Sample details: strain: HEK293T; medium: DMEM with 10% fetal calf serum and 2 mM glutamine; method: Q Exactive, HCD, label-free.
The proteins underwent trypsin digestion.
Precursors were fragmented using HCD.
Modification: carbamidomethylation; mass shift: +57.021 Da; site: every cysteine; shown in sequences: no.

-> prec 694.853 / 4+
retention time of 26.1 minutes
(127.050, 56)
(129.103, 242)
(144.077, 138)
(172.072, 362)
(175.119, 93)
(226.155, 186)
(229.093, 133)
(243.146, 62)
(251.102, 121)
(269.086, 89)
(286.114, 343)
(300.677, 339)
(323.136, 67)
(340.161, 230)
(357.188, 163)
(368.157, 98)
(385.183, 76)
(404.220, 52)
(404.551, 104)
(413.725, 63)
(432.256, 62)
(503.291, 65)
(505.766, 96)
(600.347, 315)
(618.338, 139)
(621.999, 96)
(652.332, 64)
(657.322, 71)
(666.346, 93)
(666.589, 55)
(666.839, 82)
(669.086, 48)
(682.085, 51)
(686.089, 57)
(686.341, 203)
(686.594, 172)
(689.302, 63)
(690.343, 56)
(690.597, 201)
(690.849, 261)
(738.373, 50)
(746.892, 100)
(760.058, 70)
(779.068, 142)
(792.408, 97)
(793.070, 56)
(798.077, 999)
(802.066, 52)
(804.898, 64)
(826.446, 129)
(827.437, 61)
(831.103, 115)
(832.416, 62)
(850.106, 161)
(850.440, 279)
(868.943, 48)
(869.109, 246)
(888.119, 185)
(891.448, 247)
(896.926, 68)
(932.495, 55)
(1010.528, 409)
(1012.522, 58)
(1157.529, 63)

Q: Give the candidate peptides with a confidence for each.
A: NGGGVGGGELDKKDQEPKPSPEPAAVSR [99%]

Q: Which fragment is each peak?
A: a2 144.077 | b2 172.072 | y1 175.119 | int(PK) 226.155 | b3 229.093 | y5-18^2+ 243.146 | b4-17 269.086 | b4 286.114 | y6^2+ 300.677 | a5 357.188 | b5-17 368.157 | b5 385.183 | y8^2+ 413.725 | y4 432.256 | y5 503.291 | y10^2+ 505.766 | y6 600.347 | y12^2+ 618.338 | y17^3+ 621.999 | y27^4+ 666.346 | prec-18^4+ 690.343 | prec-17^4+ 690.597 | prec-17^4+ isotope 690.849 | y14-17^2+ 738.373 | y14^2+ 746.892 | y21^3+ 760.058 | y22^3+ 779.068 | y23^3+ 798.077 | y8 826.446 | y24^3+ 831.103 | y25^3+ 850.106 | y25^3+ isotope 850.440 | y26^3+ 869.109 | y27^3+ 888.119 | y17^2+ 932.495 | y10 1010.528